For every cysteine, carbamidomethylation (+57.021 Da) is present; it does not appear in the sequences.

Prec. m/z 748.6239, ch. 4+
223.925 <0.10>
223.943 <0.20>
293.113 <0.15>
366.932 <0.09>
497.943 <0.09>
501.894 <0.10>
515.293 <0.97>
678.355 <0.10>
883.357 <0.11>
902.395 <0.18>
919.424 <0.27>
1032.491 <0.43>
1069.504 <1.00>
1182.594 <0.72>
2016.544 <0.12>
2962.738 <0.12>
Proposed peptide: QGDFKDEVILSAYETLINNYYPKDR, probability 90%
Calculated monoisotopic mass: 2990.4662 Da | Mass error: +0.1 ppm | Cleavages seen: 6 of 24 | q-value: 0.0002 | Residues whose order the peaks leave open: Q1-V8, L10-L16, N18-Y20, P22-R25
Fragment annotation: int. YE = 293.11; y4 = 515.29; y5 = 678.36; b8-NH3 = 902.40; b8 = 919.42; b9 = 1032.49; y8 = 1069.50; y9 = 1182.59

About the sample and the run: The sample originates from Nitrososphaera viennensis EN76. Sample conditions: strain: EN76; material: cells; treatment: copper limitation (TETA chelator); time: 13 days; extract: TRIzol protein extract. Digestion was done with trypsin. MS used: Q Exactive Plus. The peak lists were processed by MaxQuant, which moves fragments of known charge to their 1+ m/z.